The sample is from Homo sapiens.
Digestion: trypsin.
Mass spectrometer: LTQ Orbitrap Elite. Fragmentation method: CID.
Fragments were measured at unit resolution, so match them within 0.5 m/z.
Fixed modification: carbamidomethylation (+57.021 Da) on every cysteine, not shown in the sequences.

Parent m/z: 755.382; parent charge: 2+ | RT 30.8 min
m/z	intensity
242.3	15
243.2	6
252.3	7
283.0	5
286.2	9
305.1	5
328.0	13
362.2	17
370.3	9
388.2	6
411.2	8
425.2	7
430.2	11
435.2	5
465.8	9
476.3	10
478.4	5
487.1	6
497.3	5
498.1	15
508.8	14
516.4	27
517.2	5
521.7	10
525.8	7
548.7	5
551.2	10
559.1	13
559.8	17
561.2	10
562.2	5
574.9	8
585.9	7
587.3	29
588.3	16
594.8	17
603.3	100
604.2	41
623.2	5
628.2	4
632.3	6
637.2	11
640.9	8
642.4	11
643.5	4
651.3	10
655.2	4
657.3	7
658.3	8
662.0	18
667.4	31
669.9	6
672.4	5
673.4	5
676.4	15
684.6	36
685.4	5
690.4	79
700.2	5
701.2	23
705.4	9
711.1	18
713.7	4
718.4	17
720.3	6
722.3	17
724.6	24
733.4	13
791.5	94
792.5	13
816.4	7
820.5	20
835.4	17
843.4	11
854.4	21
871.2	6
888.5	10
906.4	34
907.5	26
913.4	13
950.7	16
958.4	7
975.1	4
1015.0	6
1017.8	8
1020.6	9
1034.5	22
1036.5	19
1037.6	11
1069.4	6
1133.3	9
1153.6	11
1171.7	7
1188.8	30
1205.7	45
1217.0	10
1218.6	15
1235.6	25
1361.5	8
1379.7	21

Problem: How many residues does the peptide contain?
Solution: It contains 13 residues.

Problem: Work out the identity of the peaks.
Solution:
mz,ion
603.3,y5
791.5,y7
690.4,y6
1205.7,y11
906.4,y8
587.3,b5-NH3
516.4,y4
1235.6,b11
701.2,b6-H2O
1034.5,y9
820.5,b7
362.2,b3
1218.6,b11-NH3
792.5,y7 isotope
888.5,y8-H2O
476.3,b4
370.3,y3-H2O
574.9,y10++
388.2,y3
305.1,b2
673.4,y6-NH3
672.4,y6-H2O
517.2,y4 isotope

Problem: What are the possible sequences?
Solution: [+27.9949]-IYGNQDTSSQLKK
Reliability: 90%

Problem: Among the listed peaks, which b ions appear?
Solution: b2, b3, b4, b7 and b11.